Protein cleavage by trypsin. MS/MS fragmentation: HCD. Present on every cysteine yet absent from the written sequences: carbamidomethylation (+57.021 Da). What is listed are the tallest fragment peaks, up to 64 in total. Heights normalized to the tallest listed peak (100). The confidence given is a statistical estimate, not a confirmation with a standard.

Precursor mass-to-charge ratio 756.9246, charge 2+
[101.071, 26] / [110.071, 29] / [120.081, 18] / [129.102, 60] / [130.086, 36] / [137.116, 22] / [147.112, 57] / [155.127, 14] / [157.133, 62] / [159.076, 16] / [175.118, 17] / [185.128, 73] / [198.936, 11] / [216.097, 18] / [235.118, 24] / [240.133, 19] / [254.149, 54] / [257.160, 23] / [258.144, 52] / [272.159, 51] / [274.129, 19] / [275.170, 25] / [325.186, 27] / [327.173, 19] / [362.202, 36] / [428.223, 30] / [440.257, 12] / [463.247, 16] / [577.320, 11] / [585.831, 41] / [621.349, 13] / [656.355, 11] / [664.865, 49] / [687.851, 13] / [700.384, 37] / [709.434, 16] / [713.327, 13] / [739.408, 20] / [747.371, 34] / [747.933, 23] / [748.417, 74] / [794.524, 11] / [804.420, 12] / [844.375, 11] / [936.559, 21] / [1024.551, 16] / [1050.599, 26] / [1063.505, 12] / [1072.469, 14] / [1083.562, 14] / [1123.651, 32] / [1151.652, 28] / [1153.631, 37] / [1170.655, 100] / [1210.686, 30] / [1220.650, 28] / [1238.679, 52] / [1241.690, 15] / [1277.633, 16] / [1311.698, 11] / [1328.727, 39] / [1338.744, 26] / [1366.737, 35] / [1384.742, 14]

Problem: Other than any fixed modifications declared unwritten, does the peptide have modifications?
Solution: No, none to report.

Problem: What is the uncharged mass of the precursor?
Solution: 1511.835 Da = 2 × (m/z − 1.00728).

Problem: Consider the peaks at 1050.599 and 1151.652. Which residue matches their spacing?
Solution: With a residue mass of 101.048, threonine (T) matches the gap of 101.053.

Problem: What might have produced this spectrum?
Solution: LASAPLRLNNTSQK (prob. 99%)

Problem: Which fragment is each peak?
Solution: 101.071 (immonium Q); 129.102 (y1-H2O); 130.086 (y1-NH3); 147.112 (y1); 157.133 (a2); 159.076 (int. AS); 185.128 (b2); 216.097 (int. NT); 254.149 (b3-H2O); 257.160 (y2-H2O); 258.144 (y2-NH3); 272.159 (b3); 275.170 (y2); 325.186 (b4-H2O); 362.202 (y3); 463.247 (y4); 577.320 (y10-NH3++); 585.831 (y10++); 621.349 (y11++); 656.355 (y12-NH3++); 664.865 (y12++); 700.384 (y13++); 709.434 (b7); 748.417 (precursor-NH3++); 804.420 (y7); 936.559 (b9); 1050.599 (b10); 1123.651 (a11); 1151.652 (b11); 1153.631 (y10-NH3); 1170.655 (y10); 1210.686 (a12); 1238.679 (b12); 1241.690 (y11); 1311.698 (y12-NH3); 1328.727 (y12); 1338.744 (a13); 1366.737 (b13)

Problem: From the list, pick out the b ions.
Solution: b2, b3, b7, b9, b10, b11, b12 and b13.

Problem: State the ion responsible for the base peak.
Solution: m/z: 1170.655 | Ion: y10 | Description: the last 10 residues (PLRLNNTSQK), charge 1+

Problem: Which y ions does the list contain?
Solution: y1, y2, y3, y4, y7, y10, y11, y12 and y13.